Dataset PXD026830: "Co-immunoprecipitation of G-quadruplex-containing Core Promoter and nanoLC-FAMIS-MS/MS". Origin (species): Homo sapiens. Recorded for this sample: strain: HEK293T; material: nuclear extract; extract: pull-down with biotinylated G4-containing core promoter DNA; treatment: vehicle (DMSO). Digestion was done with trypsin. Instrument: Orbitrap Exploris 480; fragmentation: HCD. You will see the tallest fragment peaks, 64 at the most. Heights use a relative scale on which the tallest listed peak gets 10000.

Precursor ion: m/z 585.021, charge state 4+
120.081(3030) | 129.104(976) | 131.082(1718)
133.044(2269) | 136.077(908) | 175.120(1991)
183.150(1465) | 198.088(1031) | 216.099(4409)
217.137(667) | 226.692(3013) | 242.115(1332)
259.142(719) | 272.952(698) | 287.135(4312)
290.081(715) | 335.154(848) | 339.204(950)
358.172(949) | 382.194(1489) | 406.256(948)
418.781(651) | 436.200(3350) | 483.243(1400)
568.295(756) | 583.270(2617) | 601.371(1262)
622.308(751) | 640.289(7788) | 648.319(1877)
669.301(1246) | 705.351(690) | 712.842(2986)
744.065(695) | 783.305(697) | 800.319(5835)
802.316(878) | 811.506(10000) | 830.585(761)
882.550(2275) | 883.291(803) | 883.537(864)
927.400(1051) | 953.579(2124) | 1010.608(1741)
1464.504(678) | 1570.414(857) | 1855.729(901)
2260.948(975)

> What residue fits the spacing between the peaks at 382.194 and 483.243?
It works out to 101.049, which fits threonine (T) (residue mass 101.048).

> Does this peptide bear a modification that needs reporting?
Yes, namely carbamidomethylation on C11, carbamidomethylation on C14 and carbamidomethylation on C18.

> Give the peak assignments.
y1 at 175.120 | y2 at 335.154 | y3 at 436.200 | y4 at 583.270 | y5 at 640.289 | y6 at 800.319 | b3 at 382.194 | b4 at 483.243 | b6 at 669.301 | b10^2 at 568.295 | b11^2 at 648.319 | b12^2 at 712.842 | y6-NH3 at 783.305 | a2 at 217.137 | int C[Carbamidomethyl]E at 290.081 | int PLQ at 339.204 | Imm-F at 120.081 | Imm-C(cam) at 133.044

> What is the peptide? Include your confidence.
MIHTGEKPLQC[Carbamidomethyl]EIC[Carbamidomethyl]GFTC[Carbamidomethyl]R
Conf.: secure, 99%
Other contenders: nothing close

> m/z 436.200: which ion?
m/z: 436.200 | Ion: y3 | Description: the last 3 residues (TCR), charge 1+

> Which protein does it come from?
E3 ubiquitin-protein ligase ZFP91 (ZFP91, Q96JP5), residues 392 to 410.

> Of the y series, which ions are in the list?
y1, y2, y3, y4, y5 and y6.